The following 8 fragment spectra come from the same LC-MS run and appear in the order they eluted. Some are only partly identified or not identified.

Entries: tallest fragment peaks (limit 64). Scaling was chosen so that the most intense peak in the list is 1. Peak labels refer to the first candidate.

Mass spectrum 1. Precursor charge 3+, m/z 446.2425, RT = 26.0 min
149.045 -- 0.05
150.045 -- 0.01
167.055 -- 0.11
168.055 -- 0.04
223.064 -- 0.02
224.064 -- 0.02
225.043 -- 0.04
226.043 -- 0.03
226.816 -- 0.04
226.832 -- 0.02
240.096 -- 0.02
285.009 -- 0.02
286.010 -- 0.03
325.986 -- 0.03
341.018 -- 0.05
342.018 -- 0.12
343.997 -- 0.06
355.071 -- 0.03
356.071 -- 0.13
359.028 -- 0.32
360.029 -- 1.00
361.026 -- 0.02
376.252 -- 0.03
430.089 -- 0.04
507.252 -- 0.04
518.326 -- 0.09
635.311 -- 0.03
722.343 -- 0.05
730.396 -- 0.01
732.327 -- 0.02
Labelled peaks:
| m/z | ion |
|---|---|
| 376.252 | b1 |
| 507.252 | y5 |
| 518.326 | b3 |
| 635.311 | y7 |
| 722.343 | y8 |
Peptide: (+304.21)-AAAPSGASTGSR
Posterior probability: 90%
Next best: n/a
Calculated mass: 1335.7067 Da
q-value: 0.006

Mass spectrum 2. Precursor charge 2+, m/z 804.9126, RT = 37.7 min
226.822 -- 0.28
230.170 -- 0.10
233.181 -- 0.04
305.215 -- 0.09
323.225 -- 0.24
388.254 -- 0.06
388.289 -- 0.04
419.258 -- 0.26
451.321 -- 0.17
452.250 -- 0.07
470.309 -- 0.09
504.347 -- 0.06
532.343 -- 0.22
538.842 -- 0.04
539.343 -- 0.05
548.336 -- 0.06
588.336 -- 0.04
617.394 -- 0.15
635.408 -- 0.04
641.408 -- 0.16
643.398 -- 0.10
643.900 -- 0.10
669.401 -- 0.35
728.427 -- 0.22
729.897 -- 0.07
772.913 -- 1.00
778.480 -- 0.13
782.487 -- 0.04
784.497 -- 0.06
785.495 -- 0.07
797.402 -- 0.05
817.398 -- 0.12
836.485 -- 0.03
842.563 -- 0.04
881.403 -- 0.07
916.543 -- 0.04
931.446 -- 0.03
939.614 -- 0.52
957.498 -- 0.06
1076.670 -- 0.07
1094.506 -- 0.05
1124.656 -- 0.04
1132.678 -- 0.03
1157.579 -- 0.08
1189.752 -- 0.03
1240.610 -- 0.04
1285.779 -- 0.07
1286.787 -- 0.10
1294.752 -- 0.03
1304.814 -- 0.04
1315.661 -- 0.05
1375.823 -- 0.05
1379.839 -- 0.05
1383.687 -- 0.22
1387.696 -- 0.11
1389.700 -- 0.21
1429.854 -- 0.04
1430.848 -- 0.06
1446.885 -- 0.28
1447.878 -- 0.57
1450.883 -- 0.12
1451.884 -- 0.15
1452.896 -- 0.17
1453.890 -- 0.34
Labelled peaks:
| m/z | ion |
|---|---|
| 305.215 | intact tag |
| 451.321 | y1 |
| 452.250 | b1 |
| 588.336 | b3-CH4SO |
| 728.427 | y4 |
| 772.913 | prec-CH4SO^2 |
| 817.398 | b5-CH4SO |
| 881.403 | b5 |
| 931.446 | b7-CH4SO |
| 957.498 | y6 |
| 1094.506 | b8-CH4SO |
| 1157.579 | y8 |
Peptide: (+304.21)-M(+15.99)AENN(+0.98)GGYK(+304.21)
Posterior probability: 40%
Next best: n/a

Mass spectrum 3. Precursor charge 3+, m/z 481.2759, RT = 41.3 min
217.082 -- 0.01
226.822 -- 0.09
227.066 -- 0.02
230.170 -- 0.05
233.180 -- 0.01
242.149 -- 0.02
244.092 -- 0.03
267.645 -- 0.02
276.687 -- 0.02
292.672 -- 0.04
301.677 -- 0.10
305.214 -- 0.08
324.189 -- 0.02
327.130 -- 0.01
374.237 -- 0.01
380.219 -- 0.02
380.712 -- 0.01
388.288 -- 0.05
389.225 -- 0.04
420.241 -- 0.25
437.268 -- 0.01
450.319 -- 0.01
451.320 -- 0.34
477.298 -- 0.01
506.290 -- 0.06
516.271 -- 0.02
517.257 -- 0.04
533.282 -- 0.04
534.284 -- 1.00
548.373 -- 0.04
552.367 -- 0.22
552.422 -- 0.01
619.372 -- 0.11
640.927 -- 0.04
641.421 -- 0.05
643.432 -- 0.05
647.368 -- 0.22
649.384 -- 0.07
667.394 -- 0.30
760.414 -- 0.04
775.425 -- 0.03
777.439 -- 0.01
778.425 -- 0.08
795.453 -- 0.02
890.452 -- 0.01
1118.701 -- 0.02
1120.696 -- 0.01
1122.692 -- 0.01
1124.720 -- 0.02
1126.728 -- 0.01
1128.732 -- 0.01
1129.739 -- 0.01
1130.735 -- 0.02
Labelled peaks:
| m/z | ion |
|---|---|
| 217.082 | int. DT |
| 242.149 | int. LQ |
| 244.092 | int. QD |
| 276.687 | y2^2 |
| 305.214 | intact tag |
| 389.225 | y4-H2O^2 |
| 420.241 | b1 |
| 451.320 | y1 |
| 506.290 | a2 |
| 516.271 | b2-H2O |
| 517.257 | b2-NH3 |
| 534.284 | b2 |
| 552.367 | y2 |
| 619.372 | a3 |
| 647.368 | b3 |
| 649.384 | y3-H2O |
| 667.394 | y3 |
| 775.425 | b4 |
| 777.439 | y4-H2O |
| 778.425 | y4-NH3 |
| 795.453 | y4 |
| 890.452 | b5 |
Peptide: (+304.21)-N(+0.98)NLQDTK(+304.21)
Posterior probability: 98%
Next best: n/a
Calculated mass: 1440.8070 Da
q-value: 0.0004
From protein: DM2 domain-containing protein (Bd1337, Q6MNC2)
Residues: 99-105

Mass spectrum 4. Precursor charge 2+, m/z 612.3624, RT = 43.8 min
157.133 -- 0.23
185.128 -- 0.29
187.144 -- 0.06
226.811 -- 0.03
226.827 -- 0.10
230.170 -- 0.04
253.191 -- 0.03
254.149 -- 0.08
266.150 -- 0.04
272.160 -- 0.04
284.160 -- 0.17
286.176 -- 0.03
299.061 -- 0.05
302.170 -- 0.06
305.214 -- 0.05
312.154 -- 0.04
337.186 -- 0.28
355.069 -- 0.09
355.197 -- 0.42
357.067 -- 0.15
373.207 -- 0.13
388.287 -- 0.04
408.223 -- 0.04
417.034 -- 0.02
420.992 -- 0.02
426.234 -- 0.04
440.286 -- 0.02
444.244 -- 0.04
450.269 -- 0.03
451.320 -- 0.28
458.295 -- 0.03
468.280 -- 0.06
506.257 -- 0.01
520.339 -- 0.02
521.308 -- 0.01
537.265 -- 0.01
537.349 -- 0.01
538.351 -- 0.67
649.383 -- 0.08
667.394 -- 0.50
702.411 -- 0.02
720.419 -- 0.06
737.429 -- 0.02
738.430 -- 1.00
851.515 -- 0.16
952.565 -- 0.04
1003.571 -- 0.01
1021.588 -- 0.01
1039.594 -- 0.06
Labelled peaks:
| m/z | ion |
|---|---|
| 157.133 | a2 |
| 185.128 | b2 |
| 254.149 | b3-H2O |
| 272.160 | b3 |
| 284.160 | int. IST-H2O |
| 286.176 | int. TIA |
| 302.170 | int. IST |
| 305.214 | intact tag |
| 355.197 | b4-H2O |
| 373.207 | b4 |
| 451.320 | y1 |
| 468.280 | b5-H2O |
| 520.339 | y2-H2O |
| 538.351 | y2 |
| 649.383 | y3-H2O |
| 667.394 | y3 |
| 720.419 | y4-H2O |
| 738.430 | y4 |
| 851.515 | y5 |
| 952.565 | y6 |
| 1021.588 | y7-H2O |
| 1039.594 | y7 |
Peptide: AISTIAESK(+304.21)
Posterior probability: 99%
Next best: n/a
Calculated mass: 1222.7094 Da
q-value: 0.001

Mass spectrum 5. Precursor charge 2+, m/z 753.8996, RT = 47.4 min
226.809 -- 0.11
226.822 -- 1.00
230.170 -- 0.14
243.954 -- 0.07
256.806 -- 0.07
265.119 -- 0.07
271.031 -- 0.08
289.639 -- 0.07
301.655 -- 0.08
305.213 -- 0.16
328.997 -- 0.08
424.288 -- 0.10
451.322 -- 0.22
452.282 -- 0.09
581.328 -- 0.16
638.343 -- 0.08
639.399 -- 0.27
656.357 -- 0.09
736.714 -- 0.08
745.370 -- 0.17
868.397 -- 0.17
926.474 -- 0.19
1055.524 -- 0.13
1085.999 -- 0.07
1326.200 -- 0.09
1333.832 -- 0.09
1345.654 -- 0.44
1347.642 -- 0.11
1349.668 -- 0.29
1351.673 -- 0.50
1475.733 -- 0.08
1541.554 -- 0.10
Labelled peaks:
| m/z | ion |
|---|---|
| 305.213 | intact tag |
| 424.288 | a1 |
| 451.322 | y1 |
| 452.282 | b1 |
| 581.328 | b2 |
| 638.343 | b3 |
| 639.399 | y3 |
| 868.397 | b5 |
| 926.474 | y6 |
| 1055.524 | y7 |
Peptide: (+304.21)-FEGN(+0.98)DTSK(+304.21)
Posterior probability: 90%
Next best: n/a
Calculated mass: 1505.7859 Da
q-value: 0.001

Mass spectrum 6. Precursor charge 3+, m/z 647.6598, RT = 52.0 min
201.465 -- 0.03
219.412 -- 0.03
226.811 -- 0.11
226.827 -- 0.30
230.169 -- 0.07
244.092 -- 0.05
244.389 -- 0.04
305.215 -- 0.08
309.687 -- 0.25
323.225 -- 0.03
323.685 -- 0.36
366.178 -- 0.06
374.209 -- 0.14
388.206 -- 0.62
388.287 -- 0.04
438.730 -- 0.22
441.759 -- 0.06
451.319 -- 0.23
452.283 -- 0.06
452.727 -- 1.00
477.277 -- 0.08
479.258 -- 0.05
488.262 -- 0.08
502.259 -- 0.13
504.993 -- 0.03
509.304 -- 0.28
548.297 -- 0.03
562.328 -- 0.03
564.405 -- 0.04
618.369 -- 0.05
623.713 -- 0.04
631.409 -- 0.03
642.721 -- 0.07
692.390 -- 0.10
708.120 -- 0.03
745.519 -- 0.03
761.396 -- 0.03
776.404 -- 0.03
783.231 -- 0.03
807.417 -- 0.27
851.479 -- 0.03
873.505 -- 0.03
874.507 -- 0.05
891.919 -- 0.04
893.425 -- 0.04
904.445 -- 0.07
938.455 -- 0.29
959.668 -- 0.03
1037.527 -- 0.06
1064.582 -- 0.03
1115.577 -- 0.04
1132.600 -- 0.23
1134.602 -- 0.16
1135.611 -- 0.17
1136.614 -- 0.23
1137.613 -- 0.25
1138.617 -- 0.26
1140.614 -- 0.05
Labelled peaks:
| m/z | ion |
|---|---|
| 305.215 | intact tag |
| 323.685 | b3^2 |
| 388.206 | b4^2 |
| 451.319 | y1 |
| 452.283 | b1 |
| 452.727 | b5^2 |
| 502.259 | b6^2 |
| 509.304 | b2 |
| 618.369 | a3 |
| 692.390 | y4 |
| 807.417 | y5 |
| 904.445 | b5 |
| 938.455 | y6 |
| 1037.527 | y7 |
Peptide: (+304.21)-FGHEEVMDD(-18.01)GSK(+304.21)
Posterior probability: 50%
Next best: (+304.21)-FGHEEVMDDGS(-18.01)K(+304.21) (confidence 35%); (+304.21)-FGHEEVMD(-18.01)DGSK(+304.21) (confidence 5%)
Same sequence; the site is what is uncertain.
From protein: Cytochrome c oxidase subunit 2 (ctaC, Q6MR15)
Residues: 256-267

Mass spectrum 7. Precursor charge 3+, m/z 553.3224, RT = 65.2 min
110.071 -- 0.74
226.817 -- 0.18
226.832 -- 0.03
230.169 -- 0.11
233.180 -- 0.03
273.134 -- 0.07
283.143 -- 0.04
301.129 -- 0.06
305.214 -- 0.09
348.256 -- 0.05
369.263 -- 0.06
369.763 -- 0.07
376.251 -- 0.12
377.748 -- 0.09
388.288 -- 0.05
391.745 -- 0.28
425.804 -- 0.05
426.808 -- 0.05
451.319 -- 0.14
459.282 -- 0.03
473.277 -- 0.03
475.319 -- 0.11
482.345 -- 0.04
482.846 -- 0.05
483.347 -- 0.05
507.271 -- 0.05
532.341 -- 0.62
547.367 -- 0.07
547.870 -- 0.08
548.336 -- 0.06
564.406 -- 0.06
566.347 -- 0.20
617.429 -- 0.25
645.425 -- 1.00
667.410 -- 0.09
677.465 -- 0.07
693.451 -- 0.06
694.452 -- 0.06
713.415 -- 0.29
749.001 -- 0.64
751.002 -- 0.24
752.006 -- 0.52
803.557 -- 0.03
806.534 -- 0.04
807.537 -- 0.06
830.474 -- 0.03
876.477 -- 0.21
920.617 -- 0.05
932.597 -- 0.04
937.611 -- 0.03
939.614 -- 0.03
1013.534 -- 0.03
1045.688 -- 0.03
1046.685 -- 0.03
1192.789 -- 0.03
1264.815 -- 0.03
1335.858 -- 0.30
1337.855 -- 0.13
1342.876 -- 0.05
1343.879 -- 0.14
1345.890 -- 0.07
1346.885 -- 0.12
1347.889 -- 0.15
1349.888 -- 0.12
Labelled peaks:
| m/z | ion |
|---|---|
| 110.071 | imm. H |
| 273.134 | int. HY-CO |
| 301.129 | int. HY |
| 305.214 | intact tag |
| 348.256 | a1 |
| 376.251 | b1 |
| 391.745 | b5^2 |
| 451.319 | y1 |
| 473.277 | b6^2 |
| 475.319 | b2 |
| 507.271 | y5^2 |
| 532.341 | b3 |
| 548.336 | y2-H2O |
| 566.347 | y2 |
| 617.429 | a4 |
| 645.425 | b4 |
| 713.415 | y3 |
| 876.477 | y4 |
| 1013.534 | y5 |
Peptide: (+304.21)-AVGLHYFS(+27.99)K(+304.21)
Posterior probability: 90%
Next best: n/a
Calculated mass: 1656.9485 Da
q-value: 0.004

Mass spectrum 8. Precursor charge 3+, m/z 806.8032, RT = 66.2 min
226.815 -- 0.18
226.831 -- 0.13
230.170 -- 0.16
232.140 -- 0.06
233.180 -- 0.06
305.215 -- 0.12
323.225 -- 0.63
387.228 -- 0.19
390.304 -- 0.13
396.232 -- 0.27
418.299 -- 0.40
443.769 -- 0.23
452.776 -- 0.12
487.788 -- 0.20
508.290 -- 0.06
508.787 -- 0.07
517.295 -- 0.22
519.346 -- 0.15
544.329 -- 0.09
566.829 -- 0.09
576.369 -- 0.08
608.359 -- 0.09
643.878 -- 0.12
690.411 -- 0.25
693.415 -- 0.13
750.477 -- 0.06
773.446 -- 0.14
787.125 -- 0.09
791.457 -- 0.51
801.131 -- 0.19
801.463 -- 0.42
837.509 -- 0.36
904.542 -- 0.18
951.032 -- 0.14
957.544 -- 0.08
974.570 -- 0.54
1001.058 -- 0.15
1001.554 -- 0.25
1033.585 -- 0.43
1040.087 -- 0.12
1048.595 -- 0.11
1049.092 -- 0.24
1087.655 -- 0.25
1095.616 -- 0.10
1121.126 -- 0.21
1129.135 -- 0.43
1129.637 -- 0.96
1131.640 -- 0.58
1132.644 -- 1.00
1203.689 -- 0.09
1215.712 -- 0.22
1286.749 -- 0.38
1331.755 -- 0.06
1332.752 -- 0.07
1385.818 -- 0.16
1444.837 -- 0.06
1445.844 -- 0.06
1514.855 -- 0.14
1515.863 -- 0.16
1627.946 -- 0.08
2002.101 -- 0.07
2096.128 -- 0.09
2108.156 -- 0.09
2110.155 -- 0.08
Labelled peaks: no assignments
Peptide: none found

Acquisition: Digest: trypsin. MS/MS acquired on Orbitrap Fusion Lumos.